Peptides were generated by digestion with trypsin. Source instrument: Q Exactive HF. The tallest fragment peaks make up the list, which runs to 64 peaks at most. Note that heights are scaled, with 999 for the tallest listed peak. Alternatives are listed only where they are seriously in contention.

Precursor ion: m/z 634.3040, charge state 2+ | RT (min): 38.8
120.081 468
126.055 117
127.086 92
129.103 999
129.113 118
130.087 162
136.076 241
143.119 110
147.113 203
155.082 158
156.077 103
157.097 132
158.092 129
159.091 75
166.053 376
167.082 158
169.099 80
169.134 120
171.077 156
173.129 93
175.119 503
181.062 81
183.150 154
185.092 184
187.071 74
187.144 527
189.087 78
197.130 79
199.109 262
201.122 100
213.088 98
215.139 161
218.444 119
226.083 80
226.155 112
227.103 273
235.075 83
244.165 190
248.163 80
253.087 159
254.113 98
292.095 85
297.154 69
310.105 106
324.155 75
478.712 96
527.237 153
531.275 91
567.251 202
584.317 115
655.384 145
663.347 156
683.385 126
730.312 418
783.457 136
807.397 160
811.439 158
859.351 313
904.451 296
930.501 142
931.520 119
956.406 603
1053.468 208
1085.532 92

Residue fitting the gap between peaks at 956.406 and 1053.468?
Gap of 97.062 observed, consistent with residue mass 97.053 for proline (P).

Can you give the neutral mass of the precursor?
1266.593 Da; that is (m/z − 1.00728) times 2.

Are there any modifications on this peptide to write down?
Nope.

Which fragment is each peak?
175.12 → y1 +R
567.25 → y5
730.31 → y6 +Y
859.35 → y7 +E
956.41 → y8 +P
478.71 → y8++
1053.47 → y9 +P
527.24 → y9++
215.14 → b2 +TI
158.09 → y1-NH3
197.13 → b2-H2O
187.14 → a2
324.16 → internal-PPE
129.11 → R immonium
136.08 → Y immonium

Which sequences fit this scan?
TIPPEYGYGDR (99%)